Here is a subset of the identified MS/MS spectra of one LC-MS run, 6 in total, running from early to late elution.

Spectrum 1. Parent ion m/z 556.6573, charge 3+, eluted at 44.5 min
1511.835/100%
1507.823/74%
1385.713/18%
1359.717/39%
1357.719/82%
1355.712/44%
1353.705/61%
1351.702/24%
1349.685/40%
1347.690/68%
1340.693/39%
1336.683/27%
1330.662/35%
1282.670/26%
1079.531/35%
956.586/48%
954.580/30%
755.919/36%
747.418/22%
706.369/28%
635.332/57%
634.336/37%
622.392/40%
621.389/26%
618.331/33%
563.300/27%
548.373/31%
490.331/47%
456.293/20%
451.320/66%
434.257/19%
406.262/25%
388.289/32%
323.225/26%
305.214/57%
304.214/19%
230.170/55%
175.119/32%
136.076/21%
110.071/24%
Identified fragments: 304.214 = y2 2+ | 305.214 = intact tag | 406.262 = a1 | 434.257 = b1 | 451.320 = y1 | 563.300 = b2 | 634.336 = b3 | 747.418 = b4
Proposed sequence: (+304.21)-EEALQADRK(+304.21), probability 90%
Modified residues: a TMTpro tag on the N-terminus and a TMTpro tag on K9 | Monoisotopic mass: 1666.9499 Da | Precursor error: +0.1 ppm | Matched intensity: 17% | Residues whose order the peaks leave open: Q5-D7

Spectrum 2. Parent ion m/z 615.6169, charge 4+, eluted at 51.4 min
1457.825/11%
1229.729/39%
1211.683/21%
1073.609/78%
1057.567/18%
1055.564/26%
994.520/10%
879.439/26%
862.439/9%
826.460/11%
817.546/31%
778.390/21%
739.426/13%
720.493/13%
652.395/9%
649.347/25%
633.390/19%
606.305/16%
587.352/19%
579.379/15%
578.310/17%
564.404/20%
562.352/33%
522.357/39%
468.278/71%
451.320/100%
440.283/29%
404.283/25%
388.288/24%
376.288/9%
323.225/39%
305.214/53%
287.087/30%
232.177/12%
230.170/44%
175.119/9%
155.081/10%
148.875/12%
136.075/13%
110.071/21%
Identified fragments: 110.071 = imm(H) | 305.214 = intact tag | 451.320 = y1 | 564.404 = y2 | 578.310 = b3 | 649.347 = b4 | 720.493 = y4 | 778.390 = b5 | 817.546 = y5 | 879.439 = b6
Proposed sequence: (+304.21)-SGEAETPPK(+304.21)HPGVLK(+304.21), probability 99%
Modified residues: a TMTpro tag on the N-terminus, a TMTpro tag on K9 and a TMTpro tag on K15 | Monoisotopic mass: 2458.4365 Da | Precursor error: +0.8 ppm | Matched intensity: 32% | Residues whose order the peaks leave open: S1-E3, P7-H10, G12-V13

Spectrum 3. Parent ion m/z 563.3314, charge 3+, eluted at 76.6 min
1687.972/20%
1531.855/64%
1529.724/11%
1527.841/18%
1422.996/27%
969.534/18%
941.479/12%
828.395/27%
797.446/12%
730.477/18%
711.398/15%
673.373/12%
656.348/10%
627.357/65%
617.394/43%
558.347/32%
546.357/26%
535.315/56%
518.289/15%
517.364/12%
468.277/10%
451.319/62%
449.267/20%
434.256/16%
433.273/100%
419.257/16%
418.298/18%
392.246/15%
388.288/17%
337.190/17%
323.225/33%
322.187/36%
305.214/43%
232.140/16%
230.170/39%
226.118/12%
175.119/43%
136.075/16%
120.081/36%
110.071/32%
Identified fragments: 175.119 = y1 | 305.214 = intact tag | 337.190 = y5 2+ | 433.273 = b1 | 546.357 = b2 | 558.347 = y4 | 617.394 = b3 | 656.348 = y5-NH3 | 673.373 = y5 | 730.477 = b4 | 828.395 = y7-NH3 | 941.479 = y8-NH3 | 1687.972 = prec
Proposed sequence: (+304.21)-QLALIGDDINRR, probability 99%
Modified residues: a TMTpro tag on the N-terminus | Monoisotopic mass: 1686.9702 Da | Precursor error: +1.3 ppm | Matched intensity: 36% | Residues whose order the peaks leave open: I5-D7, I9-R11

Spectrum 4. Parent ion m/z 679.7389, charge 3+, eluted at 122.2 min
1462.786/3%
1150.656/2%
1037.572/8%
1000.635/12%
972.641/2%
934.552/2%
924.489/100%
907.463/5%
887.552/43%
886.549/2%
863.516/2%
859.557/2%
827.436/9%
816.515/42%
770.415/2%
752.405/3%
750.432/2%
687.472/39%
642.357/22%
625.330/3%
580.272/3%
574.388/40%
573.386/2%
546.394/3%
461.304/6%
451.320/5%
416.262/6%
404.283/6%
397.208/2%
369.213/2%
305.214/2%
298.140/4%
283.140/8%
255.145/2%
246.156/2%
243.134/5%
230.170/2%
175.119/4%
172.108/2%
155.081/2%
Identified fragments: 155.081 = internal PG | 175.119 = y1 | 243.134 = internal LE | 246.156 = y2 | 283.140 = internal PGQ | 298.140 = internal PEA | 305.214 = intact tag | 397.208 = internal PEAV | 404.283 = b1 | 416.262 = y4 | 461.304 = b2 | 546.394 = a3 | 574.388 = b3 | 580.272 = internal PGQPEA | 625.330 = y6-NH3 | 642.357 = y6 | 687.472 = b4 | 752.405 = y7-H2O | 770.415 = y7 | 816.515 = b5 | 827.436 = y8 | 859.557 = a6 | 887.552 = b6 | 907.463 = y9-NH3 | 924.489 = y9 | 972.641 = a7 | 1000.635 = b7 | 1037.572 = y10 | 1150.656 = y11
Proposed sequence: (+304.21)-VGLLEALLPGQPEAVAR, probability 99%
Modified residues: a TMTpro tag on the N-terminus | Monoisotopic mass: 2036.1955 Da | Precursor error: -0.3 ppm | Matched intensity: 94% | Residues whose order the peaks leave open: P12-E13, A14-V15

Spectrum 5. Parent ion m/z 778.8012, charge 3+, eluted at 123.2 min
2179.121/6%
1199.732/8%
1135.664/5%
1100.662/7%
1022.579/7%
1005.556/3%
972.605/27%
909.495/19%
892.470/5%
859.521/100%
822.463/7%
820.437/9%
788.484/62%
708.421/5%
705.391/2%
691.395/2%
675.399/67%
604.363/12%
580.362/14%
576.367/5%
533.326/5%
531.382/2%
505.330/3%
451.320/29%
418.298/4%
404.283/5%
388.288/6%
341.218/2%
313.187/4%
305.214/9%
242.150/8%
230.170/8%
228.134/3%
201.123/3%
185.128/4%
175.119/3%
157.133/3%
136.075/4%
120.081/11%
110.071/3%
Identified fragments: 157.133 = internal AI-CO | 185.128 = internal AI | 201.123 = internal IS | 228.134 = internal QV | 242.150 = internal LQ | 305.214 = intact tag | 313.187 = internal ALQ | 341.218 = internal LQV | 404.283 = b1 | 451.320 = y1 | 505.330 = a2 | 533.326 = b2 | 576.367 = a3 | 580.362 = y2 | 604.363 = b3 | 675.399 = b4 | 691.395 = y3-NH3 | 708.421 = y3 | 788.484 = b5 | 822.463 = y4 | 859.521 = b6 | 892.470 = y5-NH3 | 909.495 = y5 | 972.605 = b7 | 1005.556 = y6-NH3 | 1022.579 = y6 | 1100.662 = b8 | 1135.664 = y7 | 1199.732 = b9
Proposed sequence: (+304.21)-VEAAIALQVLISNQEK(+304.21), probability 99%
Modified residues: a TMTpro tag on the N-terminus and a TMTpro tag on K16 | Monoisotopic mass: 2333.3815 Da | Precursor error: +0.1 ppm | Matched intensity: 88% | Residues whose order the peaks leave open: none

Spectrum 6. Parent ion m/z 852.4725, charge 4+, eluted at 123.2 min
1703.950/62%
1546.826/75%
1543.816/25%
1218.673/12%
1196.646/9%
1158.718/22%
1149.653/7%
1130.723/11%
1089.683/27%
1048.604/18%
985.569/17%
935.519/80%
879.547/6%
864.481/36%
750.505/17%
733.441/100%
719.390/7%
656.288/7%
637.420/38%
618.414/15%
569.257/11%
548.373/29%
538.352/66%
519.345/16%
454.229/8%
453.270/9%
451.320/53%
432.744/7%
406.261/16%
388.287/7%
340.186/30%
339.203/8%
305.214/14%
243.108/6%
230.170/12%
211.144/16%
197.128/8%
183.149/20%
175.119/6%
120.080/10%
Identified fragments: 183.149 = internal PL-CO | 211.144 = internal PL | 243.108 = internal NQ | 305.214 = intact tag | 339.203 = internal PLQ | 340.186 = internal PLE | 406.261 = b1 | 451.320 = y1 | 453.270 = internal PLEI | 454.229 = internal PLQD | 519.345 = b2 | 538.352 = y2 | 569.257 = internal PLQDD | 618.414 = b3 | 637.420 = y3 | 656.288 = internal PLQDDS | 733.441 = b4 | 750.505 = y4 | 864.481 = b5 | 879.547 = y5 | 935.519 = b6 | 1048.604 = b7 | 1089.683 = y7 | 1149.653 = b8 | 1218.673 = b9-H2O
Proposed sequence: (+304.21)-TLVDMALTSPLQDDSINQAPLEIVSK(+304.21), probability 99%
Modified residues: a TMTpro tag on the N-terminus and a TMTpro tag on K26 | Monoisotopic mass: 3405.8562 Da | Precursor error: +1.4 ppm | Matched intensity: 67% | Residues whose order the peaks leave open: S9-A19, P20-L21

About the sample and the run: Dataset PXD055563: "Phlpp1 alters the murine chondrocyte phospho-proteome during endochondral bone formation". Organism(s): Mus musculus. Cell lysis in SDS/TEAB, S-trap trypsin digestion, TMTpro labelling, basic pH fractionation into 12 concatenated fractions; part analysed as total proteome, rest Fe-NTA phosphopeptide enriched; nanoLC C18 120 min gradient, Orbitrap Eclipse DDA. Sample details: material: chondrocytes; extract: total protein (unenriched); fraction: 07. Protease used: trypsin.